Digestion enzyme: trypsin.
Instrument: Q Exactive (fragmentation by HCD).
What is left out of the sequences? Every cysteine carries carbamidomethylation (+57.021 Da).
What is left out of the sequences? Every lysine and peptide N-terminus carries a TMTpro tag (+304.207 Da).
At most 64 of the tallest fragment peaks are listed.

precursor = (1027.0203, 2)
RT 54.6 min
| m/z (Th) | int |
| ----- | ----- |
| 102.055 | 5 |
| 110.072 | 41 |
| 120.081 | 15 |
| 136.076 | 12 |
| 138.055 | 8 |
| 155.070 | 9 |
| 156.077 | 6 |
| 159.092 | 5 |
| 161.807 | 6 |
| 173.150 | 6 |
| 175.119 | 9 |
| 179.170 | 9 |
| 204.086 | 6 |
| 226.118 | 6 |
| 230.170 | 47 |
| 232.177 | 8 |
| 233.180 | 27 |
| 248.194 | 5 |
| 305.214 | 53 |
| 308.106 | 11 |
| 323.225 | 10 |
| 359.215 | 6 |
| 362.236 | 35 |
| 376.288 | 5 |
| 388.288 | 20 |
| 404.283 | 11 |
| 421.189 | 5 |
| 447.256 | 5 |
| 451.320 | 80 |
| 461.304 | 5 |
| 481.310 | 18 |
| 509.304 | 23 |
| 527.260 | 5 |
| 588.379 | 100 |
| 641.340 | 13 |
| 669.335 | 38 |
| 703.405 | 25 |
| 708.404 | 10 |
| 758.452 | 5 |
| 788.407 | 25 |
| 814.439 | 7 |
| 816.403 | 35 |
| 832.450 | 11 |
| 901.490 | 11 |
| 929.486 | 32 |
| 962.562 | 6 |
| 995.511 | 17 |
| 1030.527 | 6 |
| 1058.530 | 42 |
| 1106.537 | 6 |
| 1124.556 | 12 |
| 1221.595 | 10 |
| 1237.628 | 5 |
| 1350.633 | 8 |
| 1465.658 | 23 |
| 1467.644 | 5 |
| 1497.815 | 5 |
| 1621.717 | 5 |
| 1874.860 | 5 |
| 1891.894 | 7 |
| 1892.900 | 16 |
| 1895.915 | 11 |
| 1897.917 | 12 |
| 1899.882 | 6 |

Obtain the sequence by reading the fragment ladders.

The precursor has m/z 1027.0203 and charge 2+, which gives a neutral mass of 2052.026 Da.

y series, read from the C-terminus, beginning at water plus a proton (19.018):
y1 451.320: +432.302 = K(+304.21)
y2 588.379: +137.059 = H
y3 703.405: +115.026 = D
y4 832.450: +129.045 = E
y5 995.511: +163.061 = Y
y6 1124.556: +129.045 = E
y7 1237.628: +113.072 = L/I
Remaining mass between the last y ion and MH+: 815.41 = an unresolved gap

b series, reading in from the N-terminus, initial value a proton (1.007):
b1 362.236: +361.229 = G with the terminal +304.21
b2 509.304: +147.068 = F
b3 669.335: +160.031 = C(+57.02)
b4 816.403: +147.068 = F
b5 929.486: +113.083 = L/I
b6 1058.530: +129.044 = E
b7 1221.595: +163.065 = Y
b8 1350.633: +129.038 = E
b9 1465.658: +115.025 = D
The whole peptide (MH+ - H2O) lies 569.36 above the last b ion, matching a mass that would fit H + K(+304.21)

We match the spectrum to GFCFLEYEDHK, calculated mass 2052.027 Da. Caveat: nothing in these steps tells L from I.

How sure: 99%
Fragment matches:
451.320	y1
588.379	y2
703.405	y3
832.450	y4
995.511	y5
1124.556	y6
1237.628	y7
362.236	b1
509.304	b2
669.335	b3
816.403	b4
929.486	b5
1058.530	b6
1221.595	b7
1350.633	b8
1465.658	b9
814.439	y4-H2O
1106.537	y6-H2O
481.310	a2
641.340	a3
788.407	a4
901.490	a5
308.106	int(FC)
421.189	int(CFL)
102.055	imm. E
110.072	imm. H
120.081	imm. F
136.076	imm. Y
305.214	whole tag